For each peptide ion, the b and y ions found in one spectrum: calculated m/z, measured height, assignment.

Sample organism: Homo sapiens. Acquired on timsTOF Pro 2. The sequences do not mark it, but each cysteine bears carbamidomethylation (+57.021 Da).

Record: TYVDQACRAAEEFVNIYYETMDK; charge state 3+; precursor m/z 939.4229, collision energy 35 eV
265.118 = 49 (b2)
364.187 = 15 (b3)
393.180 = 31 (y3)
479.214 = 38 (b4)
494.228 = 45 (y4)
533.243 = 33 (b9++)
568.761 = 29 (b10++)
588.766 = 46 (y9++)
607.272 = 20 (b5)
623.271 = 45 (y5)
633.283 = 100 (b11++)
638.300 = 56 (y10++)
697.804 = 78 (b12++)
711.834 = 34 (y11++)
771.338 = 52 (b13++)
776.355 = 41 (y12++)
786.334 = 40 (y6)
820.872 = 41 (b14++)
838.340 = 30 (b7)
876.395 = 34 (y14++)
877.894 = 33 (b15++)
934.436 = 28 (b16++)
949.397 = 64 (y7)
994.441 = 7 (b8)
1015.967 = 3 (b17++)
1062.481 = 35 (y8)
1065.478 = 32 (b9)
1069.980 = 28 (y17++)
1097.499 = 40 (b18++)
1105.498 = 27 (y18++)
1136.515 = 30 (b10)
1162.020 = 25 (b19++)
1169.528 = 26 (y19++)
1176.524 = 35 (y9)
1265.558 = 8 (b11)
1275.593 = 7 (y10)
1276.575 = 31 (y21++)
1278.064 = 25 (b21++)
1358.107 = 25 (y22++)
1394.600 = 28 (b12)
1422.661 = 21 (y11)
1541.669 = 38 (b13)
1551.704 = 10 (y12)

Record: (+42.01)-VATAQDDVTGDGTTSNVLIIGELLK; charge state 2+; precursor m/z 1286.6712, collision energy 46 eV
502.324 = 100 (y4)
559.345 = 82 (y5)
672.429 = 69 (y6)
785.513 = 36 (y7)
842.389 = 91 (b8)
898.597 = 58 (y8)
943.437 = 49 (b9)
997.666 = 31 (y9)
1111.708 = 55 (y10)
1172.507 = 35 (b12)
1198.741 = 34 (y11)
1273.554 = 33 (b13)
1299.788 = 24 (y12)
1400.836 = 33 (y13)
1457.857 = 18 (y14)
1575.677 = 22 (b16)
1629.906 = 36 (y16)

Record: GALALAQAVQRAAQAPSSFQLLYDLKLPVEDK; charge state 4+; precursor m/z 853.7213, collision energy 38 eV
242.150 = 15 (b3)
313.187 = 71 (b4)
426.271 = 22 (b5)
497.308 = 12 (b6)
540.320 = 40 (b11++)
575.838 = 44 (b12++)
587.304 = 32 (y5)
610.332 = 37 (y10++)
611.357 = 42 (b13++)
625.367 = 18 (b7)
666.874 = 39 (y11++)
675.386 = 44 (b14++)
696.404 = 22 (b8)
700.388 = 30 (y6)
710.905 = 27 (b15++)
787.445 = 42 (y13++)
795.472 = 12 (b9)
860.980 = 6 (y14++)
904.496 = 19 (y15++)
923.531 = 23 (b10)
941.567 = 13 (y8)
948.012 = 24 (y16++)
996.538 = 100 (y17++)
1032.057 = 29 (y18++)
1056.594 = 16 (y9)
1079.632 = 17 (b11)
1096.086 = 29 (y19++)
1097.111 = 26 (b22++)
1131.604 = 19 (y20++)
1167.123 = 14 (y21++)
1178.642 = 28 (b23++)
1219.657 = 19 (y10)
1221.706 = 14 (b13)
1292.698 = 37 (b25++)
1332.741 = 3 (y11)
1356.745 = 25 (b26++)
1420.802 = 8 (b15)
1445.825 = 6 (y12)
1575.869 = 6 (b30++)

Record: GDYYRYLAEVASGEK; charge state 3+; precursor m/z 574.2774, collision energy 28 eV
246.127 = 35 (y5++)
333.177 = 22 (y3)
420.209 = 67 (y4)
466.219 = 26 (b7++)
491.246 = 100 (y5)
501.738 = 26 (b8++)
566.259 = 22 (b9++)
590.314 = 44 (y6)
611.825 = 26 (y11++)
615.793 = 30 (b10++)
655.283 = 25 (b5)
693.357 = 50 (y12++)
694.828 = 18 (b12++)
719.357 = 91 (y7)
774.888 = 63 (y13++)
790.394 = 65 (y8)
818.347 = 21 (b6)
903.478 = 19 (y9)
931.431 = 28 (b7)
1002.468 = 11 (b8)
1131.510 = 29 (b9)
1230.579 = 16 (b10)

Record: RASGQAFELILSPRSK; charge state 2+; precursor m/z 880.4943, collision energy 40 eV
372.199 = 54 (b4)
487.299 = 62 (y4)
800.499 = 23 (y7)
913.583 = 100 (y8)
1073.574 = 64 (b10)
1186.658 = 41 (b11)

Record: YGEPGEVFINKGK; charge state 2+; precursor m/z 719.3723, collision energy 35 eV
221.092 = 54 (b2)
332.229 = 19 (y3)
350.135 = 79 (b3)
446.272 = 51 (y4)
447.187 = 22 (b4)
504.209 = 11 (b5)
559.356 = 26 (y5)
633.251 = 12 (b6)
706.425 = 65 (y6)
732.320 = 55 (b7)
805.493 = 38 (y7)
879.388 = 25 (b8)
934.536 = 15 (y8)
991.557 = 35 (y9)
992.472 = 11 (b9)
1088.610 = 100 (y10)
1106.515 = 17 (b10)
1217.652 = 19 (y11)
1234.610 = 21 (b11)
1274.674 = 20 (y12)
1291.632 = 7 (b12)

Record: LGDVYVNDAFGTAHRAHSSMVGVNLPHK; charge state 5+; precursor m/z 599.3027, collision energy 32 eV
286.140 = 61 (b3)
385.208 = 40 (b4)
541.295 = 42 (y10++)
548.271 = 31 (b5)
647.340 = 57 (b6)
761.383 = 100 (b7)
808.894 = 41 (b15++)
835.439 = 58 (y15++)
876.410 = 15 (b8)
921.481 = 65 (y17++)
949.992 = 56 (y18++)
1023.526 = 49 (y19++)
1173.580 = 29 (y22++)

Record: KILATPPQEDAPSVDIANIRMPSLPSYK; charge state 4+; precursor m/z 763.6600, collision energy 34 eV
310.176 = 32 (y2)
355.270 = 17 (b3)
361.234 = 35 (b7++)
425.263 = 28 (b8++)
426.307 = 11 (b4)
489.785 = 23 (b9++)
494.261 = 22 (y4)
527.355 = 88 (b5)
539.789 = 18 (y9++)
547.298 = 37 (b10++)
582.817 = 55 (b11++)
607.345 = 13 (y5)
624.408 = 33 (b6)
631.343 = 36 (b12++)
653.353 = 39 (y11++)
674.859 = 22 (b13++)
688.871 = 25 (y12++)
721.461 = 34 (b7)
745.413 = 28 (y13++)
781.907 = 24 (b15++)
791.430 = 17 (y7)
802.927 = 60 (y14++)
849.519 = 62 (b8)
852.461 = 20 (y15++)
895.977 = 51 (y16++)
922.470 = 19 (y8)
944.503 = 100 (y17++)
978.562 = 7 (b9)
980.022 = 30 (y18++)
1037.536 = 44 (y19++)
1078.571 = 7 (y9)
1093.589 = 31 (b10)
1102.057 = 23 (y20++)
1164.626 = 39 (b11)
1166.086 = 25 (y21++)
1191.655 = 15 (y10)
1305.698 = 11 (y11)
1604.846 = 2 (y14)

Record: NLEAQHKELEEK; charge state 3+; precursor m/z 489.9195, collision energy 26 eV
228.134 = 21 (b2)
276.155 = 30 (y2)
324.166 = 14 (y5++)
357.177 = 15 (b3)
388.213 = 6 (y6++)
405.198 = 18 (y3)
456.743 = 29 (y7++)
518.282 = 16 (y4)
520.772 = 15 (y8++)
556.273 = 31 (b5)
556.291 = 73 (y9++)
620.812 = 100 (y10++)
647.325 = 36 (y5)
661.323 = 26 (b11++)
677.354 = 22 (y11++)
693.331 = 13 (b6)
775.420 = 28 (y6)
821.426 = 4 (b7)
912.479 = 35 (y7)

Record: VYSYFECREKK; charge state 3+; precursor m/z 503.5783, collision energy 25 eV
275.208 = 10 (y2)
425.216 = 28 (y6++)
498.750 = 12 (y7++)
560.352 = 19 (y4)
580.282 = 70 (y8++)
623.798 = 100 (y9++)
705.330 = 57 (y10++)
720.382 = 22 (y5)
849.425 = 14 (y6)
996.493 = 22 (y7)
1159.556 = 20 (y8)

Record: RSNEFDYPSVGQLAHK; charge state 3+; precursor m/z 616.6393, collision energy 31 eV
284.172 = 12 (y2)
327.190 = 20 (y6++)
355.209 = 23 (y3)
376.724 = 21 (y7++)
456.696 = 20 (b7++)
468.293 = 7 (y4)
468.767 = 35 (y9++)
487.226 = 27 (b4)
505.222 = 17 (b8++)
550.298 = 19 (y10++)
596.352 = 12 (y5)
634.294 = 11 (b5)
653.373 = 22 (y6)
749.321 = 100 (b6)
752.441 = 24 (y7)
839.473 = 22 (y8)
912.385 = 47 (b7)
936.526 = 42 (y9)
1009.437 = 17 (b8)
1096.469 = 29 (b9)
1099.589 = 11 (y10)
1195.538 = 9 (b10)
1214.616 = 8 (y11)

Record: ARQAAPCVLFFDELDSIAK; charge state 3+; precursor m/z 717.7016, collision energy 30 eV
218.150 = 6 (y2)
249.643 = 11 (b5++)
267.150 = 6 (y5++)
298.169 = 8 (b6++)
331.234 = 6 (y3)
356.204 = 4 (b3)
378.185 = 10 (b7++)
418.266 = 12 (y4)
427.241 = 6 (b4)
427.719 = 75 (b8++)
445.727 = 7 (y8++)
484.261 = 100 (b9++)
498.278 = 40 (b5)
519.261 = 14 (y9++)
533.293 = 24 (y5)
557.795 = 46 (b10++)
592.795 = 36 (y10++)
595.331 = 4 (b6)
631.329 = 34 (b11++)
646.377 = 25 (y6)
649.337 = 23 (y11++)
688.843 = 12 (b12++)
698.872 = 10 (y12++)
753.364 = 3 (b13++)
755.362 = 48 (b7)
775.420 = 30 (y7)
778.887 = 6 (y13++)
809.906 = 12 (b14++)
827.413 = 16 (y14++)
854.430 = 78 (b8)
867.419 = 9 (b15++)
890.447 = 65 (y8)
910.935 = 6 (b16++)
967.477 = 7 (b17++)
967.514 = 36 (b9)
1002.996 = 4 (b18++)
1037.515 = 80 (y9)
1040.530 = 4 (y18++)
1114.583 = 19 (b10)
1184.583 = 52 (y10)
1261.651 = 5 (b11)
1297.667 = 12 (y11)
1376.678 = 2 (b12)
1396.736 = 7 (y12)

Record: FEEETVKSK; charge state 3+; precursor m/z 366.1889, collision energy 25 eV
234.145 = 100 (y2)
277.118 = 51 (b2)
362.240 = 69 (y3)
410.724 = 66 (y7++)
461.308 = 67 (y4)
562.356 = 79 (y5)
691.398 = 58 (y6)
820.441 = 92 (y7)

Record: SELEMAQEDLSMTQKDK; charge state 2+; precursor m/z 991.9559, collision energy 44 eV
459.209 = 100 (b4)
619.341 = 85 (y5)
661.286 = 69 (b6)
750.381 = 61 (y6)
789.345 = 53 (b7)
837.413 = 49 (y7)
1146.498 = 26 (b10)